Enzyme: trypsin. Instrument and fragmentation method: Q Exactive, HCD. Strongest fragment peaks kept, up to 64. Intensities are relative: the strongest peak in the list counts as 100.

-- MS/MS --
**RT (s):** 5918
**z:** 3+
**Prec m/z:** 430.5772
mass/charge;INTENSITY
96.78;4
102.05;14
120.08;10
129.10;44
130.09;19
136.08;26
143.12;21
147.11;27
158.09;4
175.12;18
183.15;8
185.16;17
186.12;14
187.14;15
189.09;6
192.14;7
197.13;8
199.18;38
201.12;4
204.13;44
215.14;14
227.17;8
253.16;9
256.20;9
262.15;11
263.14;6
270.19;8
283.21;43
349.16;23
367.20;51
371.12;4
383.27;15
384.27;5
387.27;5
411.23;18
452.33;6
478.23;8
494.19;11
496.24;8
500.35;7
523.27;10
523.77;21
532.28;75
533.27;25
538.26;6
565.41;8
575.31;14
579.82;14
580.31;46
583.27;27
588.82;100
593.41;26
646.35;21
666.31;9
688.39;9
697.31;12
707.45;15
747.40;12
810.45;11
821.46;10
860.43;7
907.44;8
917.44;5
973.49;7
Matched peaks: 102.05 imm E; 129.10 y1-H2O; 130.09 y1-NH3; 136.08 imm Y; 147.11 y1; 186.12 y2-H2O; 192.14 b3^2; 199.18 a2; 204.13 y2; 227.17 b2; 270.19 int(LR); 349.16 y6^2; 367.20 y3; 383.27 b3; 478.23 y4-H2O; 494.19 int(NSEY); 496.24 y4; 523.27 y9-H2O^2; 523.77 y9-NH3^2; 532.28 y9^2; 565.41 a5; 579.82 y10-H2O^2; 580.31 y10-NH3^2; 583.27 y5; 588.82 y10^2; 593.41 b5; 697.31 y6; 707.45 b6
Suggested sequence: LLRPLNSEYGK
Confidence: 0.70
Competing matches: ILRPLNSEYGK - 0.25
Leucine and isoleucine cannot be told apart here.